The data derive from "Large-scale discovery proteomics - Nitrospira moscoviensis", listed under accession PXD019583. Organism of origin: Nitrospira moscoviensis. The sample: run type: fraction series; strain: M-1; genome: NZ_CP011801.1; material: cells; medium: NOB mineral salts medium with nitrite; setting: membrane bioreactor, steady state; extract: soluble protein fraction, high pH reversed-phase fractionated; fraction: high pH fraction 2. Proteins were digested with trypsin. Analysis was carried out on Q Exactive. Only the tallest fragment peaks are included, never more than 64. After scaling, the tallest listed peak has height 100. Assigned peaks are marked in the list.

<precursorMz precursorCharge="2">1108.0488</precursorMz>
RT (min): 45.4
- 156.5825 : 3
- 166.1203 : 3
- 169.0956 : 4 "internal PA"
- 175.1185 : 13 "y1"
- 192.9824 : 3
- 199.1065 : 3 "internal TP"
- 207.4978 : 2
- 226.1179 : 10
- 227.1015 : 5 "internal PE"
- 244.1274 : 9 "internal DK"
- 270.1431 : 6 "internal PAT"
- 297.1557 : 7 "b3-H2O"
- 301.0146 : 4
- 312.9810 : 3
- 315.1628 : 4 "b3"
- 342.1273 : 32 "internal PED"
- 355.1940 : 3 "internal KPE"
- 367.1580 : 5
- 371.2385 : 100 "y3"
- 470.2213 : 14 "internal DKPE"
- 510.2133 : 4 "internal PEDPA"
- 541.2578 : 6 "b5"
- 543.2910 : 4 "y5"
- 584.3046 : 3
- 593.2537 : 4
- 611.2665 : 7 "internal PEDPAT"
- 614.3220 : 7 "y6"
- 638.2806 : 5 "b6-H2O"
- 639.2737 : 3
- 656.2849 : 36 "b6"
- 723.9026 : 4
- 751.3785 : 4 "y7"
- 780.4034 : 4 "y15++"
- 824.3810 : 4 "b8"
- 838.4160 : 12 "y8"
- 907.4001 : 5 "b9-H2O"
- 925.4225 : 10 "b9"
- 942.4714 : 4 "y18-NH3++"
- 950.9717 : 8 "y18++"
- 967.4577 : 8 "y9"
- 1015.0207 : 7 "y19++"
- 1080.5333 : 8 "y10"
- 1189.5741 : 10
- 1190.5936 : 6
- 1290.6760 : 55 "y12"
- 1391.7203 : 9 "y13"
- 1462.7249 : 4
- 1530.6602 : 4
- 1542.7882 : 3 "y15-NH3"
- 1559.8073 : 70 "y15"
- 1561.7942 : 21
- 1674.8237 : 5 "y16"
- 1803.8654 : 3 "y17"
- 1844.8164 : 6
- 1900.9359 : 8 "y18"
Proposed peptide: ADKPEDPATPIIESHAGDPVR
Probability correct: 0.99
Elemental formula: C95H151N27O34
Calculated monoisotopic mass: 2214.0917 Da
Mass error: -3.9 ppm
Cleavages seen: 15 of 20
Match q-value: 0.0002
Protein: Plastocyanin-like domain-containing protein (NITMOv2_3660, A0A0K2GHG0)
Taxon: Nitrospira moscoviensis